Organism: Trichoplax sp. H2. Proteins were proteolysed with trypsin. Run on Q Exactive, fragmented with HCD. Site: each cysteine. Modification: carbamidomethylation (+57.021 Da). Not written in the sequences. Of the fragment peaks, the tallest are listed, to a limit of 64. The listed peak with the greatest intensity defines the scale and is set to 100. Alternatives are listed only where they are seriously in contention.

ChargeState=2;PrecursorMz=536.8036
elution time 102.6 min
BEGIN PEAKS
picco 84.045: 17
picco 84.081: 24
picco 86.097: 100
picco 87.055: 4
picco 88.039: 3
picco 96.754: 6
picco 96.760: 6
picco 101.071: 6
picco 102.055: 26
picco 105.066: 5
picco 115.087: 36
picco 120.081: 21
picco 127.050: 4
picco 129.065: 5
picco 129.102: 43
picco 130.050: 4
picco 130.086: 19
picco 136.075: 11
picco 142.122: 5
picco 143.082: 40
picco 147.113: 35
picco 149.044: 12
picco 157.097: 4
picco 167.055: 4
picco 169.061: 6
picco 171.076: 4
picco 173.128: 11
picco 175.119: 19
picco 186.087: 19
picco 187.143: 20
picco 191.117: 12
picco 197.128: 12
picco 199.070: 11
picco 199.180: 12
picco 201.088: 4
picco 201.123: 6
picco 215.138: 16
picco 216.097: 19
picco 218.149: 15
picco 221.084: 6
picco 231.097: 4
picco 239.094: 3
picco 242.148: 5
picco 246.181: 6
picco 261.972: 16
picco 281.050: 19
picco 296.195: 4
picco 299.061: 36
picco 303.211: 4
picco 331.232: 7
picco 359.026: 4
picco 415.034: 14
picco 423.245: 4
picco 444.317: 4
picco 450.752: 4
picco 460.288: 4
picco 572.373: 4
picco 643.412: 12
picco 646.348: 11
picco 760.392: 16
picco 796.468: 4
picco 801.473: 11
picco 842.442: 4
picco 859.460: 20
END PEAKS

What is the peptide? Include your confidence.
#1 AAESAAQILAK | 99%

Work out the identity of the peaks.
147.113,y1 +K
218.149,y2 +A
331.232,y3 +L
444.317,y4 +I
572.373,y5 +Q
643.412,y6 +A
801.473,y8 +SA
143.082,b2 +AA
129.102,y1-18
130.086,y1-17
201.123,y2-17
115.087,a2
84.045,immonium E-18
84.081,immonium K-17
86.097,immonium L/I
101.071,immonium Q
102.055,immonium E